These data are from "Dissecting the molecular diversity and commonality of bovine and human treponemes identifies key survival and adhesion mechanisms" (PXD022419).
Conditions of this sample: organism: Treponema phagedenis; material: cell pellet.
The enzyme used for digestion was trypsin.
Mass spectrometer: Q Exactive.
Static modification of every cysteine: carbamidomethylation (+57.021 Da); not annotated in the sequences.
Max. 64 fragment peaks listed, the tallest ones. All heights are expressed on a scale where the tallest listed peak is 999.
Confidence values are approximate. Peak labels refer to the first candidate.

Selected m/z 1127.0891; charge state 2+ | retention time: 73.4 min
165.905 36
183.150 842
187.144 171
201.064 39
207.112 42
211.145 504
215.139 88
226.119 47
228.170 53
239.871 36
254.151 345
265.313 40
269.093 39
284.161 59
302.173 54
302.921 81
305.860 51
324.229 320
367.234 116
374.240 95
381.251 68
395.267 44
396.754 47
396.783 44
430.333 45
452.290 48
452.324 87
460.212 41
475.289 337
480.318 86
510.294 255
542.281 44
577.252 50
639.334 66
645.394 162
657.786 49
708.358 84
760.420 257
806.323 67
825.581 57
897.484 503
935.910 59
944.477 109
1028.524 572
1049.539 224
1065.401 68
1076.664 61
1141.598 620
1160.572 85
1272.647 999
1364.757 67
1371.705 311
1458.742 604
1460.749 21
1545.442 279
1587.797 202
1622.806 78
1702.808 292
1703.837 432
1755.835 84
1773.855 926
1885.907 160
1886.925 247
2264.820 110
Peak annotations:
mz,ion
374.240,y4
475.289,y5
645.394,y7
760.420,y8
897.484,y9
1028.524,y10
1141.598,y11
1272.647,y12
1371.705,y13
1458.742,y14
1587.797,y15
1702.808,y16
1773.855,y17
1886.925,y18
254.151,b3
367.234,b4
480.318,b5
1755.835,y17-H2O
452.324,a5
183.150,internal PI-CO
211.145,internal PI
324.229,internal PIL
395.267,internal PILA
510.294,internal PILAD
639.334,internal PILADE
Candidate: GVPILADESVMLMHDAVTGGLK, 98%
PTMs: none; Molecular formula: C98H165N25O31S2; Theoretical neutral mass: 2252.1545 Da; Precursor mass error: +4.1 ppm; Matched intensity: 73%; Bonds covered: 15 of 21; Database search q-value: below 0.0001; Observed mass: 2252.164 Da; Stretches of unproven order: G1-P3, A16-V17, G19-K22